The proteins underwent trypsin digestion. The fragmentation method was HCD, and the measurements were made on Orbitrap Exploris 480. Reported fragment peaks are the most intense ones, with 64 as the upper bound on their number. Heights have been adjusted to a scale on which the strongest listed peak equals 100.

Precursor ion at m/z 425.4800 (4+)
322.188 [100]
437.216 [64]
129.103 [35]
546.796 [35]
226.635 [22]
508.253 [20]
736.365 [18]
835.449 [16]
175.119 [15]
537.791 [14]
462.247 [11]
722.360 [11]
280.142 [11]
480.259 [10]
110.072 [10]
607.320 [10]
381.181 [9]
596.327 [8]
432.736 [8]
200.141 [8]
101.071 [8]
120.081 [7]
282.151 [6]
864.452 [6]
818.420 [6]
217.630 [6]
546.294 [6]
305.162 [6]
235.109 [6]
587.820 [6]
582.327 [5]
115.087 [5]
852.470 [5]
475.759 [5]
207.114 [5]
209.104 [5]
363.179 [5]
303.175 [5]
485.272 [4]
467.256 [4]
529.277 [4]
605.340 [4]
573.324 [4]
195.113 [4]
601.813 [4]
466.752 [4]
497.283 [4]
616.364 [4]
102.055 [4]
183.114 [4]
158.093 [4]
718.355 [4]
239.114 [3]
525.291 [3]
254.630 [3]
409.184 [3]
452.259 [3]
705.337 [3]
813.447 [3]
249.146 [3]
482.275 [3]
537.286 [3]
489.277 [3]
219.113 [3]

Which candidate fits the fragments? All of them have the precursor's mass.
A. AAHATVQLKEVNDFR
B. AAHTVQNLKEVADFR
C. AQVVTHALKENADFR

Selected: B, AAHTVQNLKEVADFR. Matched b and y fragment ions: 6 for A, 19 for B and 7 for C.

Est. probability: 99%
Labelled peaks:
175.119: y1 +R
322.188: y2 +F
437.216: y3 +D
219.113: y3^2
508.253: y4 +A
254.630: y4^2
607.320: y5 +V
736.365: y6 +E
864.452: y7 +K
432.736: y7^2
489.277: y8^2 +L
546.294: y9^2 +N
280.142: b3 +AAH
480.259: b5 +TV
722.360: b7 +QN
835.449: b8 +L
482.275: b9^2 +K
546.796: b10^2 +E
596.327: b11^2 +V
158.093: y1-NH3
305.162: y2-NH3
718.355: y6-H2O
537.286: y9-H2O^2
601.813: y10-NH3^2
363.179: b4-H2O
462.247: b5-H2O
705.337: b7-NH3
818.420: b8-NH3
537.791: b10-H2O^2
587.820: b11-NH3^2
115.087: a2
209.104: int AH
239.114: int HT
485.272: int NLKE
101.071: imm(Q)
102.055: imm(E)
110.072: imm(H)
120.081: imm(F)